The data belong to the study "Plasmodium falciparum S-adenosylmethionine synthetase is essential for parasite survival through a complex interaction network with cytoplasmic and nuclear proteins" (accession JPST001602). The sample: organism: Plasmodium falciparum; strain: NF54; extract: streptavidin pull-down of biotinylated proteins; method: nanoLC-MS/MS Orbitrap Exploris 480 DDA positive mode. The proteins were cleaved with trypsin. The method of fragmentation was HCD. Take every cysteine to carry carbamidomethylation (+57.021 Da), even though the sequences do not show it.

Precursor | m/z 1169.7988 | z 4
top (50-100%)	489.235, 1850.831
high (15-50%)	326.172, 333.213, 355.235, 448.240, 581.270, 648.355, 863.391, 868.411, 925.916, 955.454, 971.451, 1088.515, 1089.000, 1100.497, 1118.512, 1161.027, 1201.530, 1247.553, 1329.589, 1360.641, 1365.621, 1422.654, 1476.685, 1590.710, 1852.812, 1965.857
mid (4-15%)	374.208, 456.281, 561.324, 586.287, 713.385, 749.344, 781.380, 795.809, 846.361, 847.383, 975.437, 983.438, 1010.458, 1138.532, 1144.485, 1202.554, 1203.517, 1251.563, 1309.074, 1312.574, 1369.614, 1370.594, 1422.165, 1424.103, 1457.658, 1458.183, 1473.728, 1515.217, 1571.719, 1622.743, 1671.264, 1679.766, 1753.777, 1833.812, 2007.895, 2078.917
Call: IIQTQETYNNIDTNNAIIDSEAMHKDDDIIEYSSSLYENR
Certainty: very likely, 90%
Chemical formula: C198H307N53O76S
Share of listed intensity explained: 28%
Backbone bonds with an ion: 18 of 39
Annotated peaks:
1247.553,y10
955.454,y8
1365.621,b24++
1118.512,y9
868.411,y7
355.235,b3
1360.641,y11
1100.497,y9-H2O
581.270,y4
1251.563,y21++
1309.074,y22++
1422.165,y24++
1473.728,y12
781.380,y6
1571.719,y27++
713.385,b6
1679.766,y29++
1671.264,y29-NH3++
456.281,b4
1457.658,y25++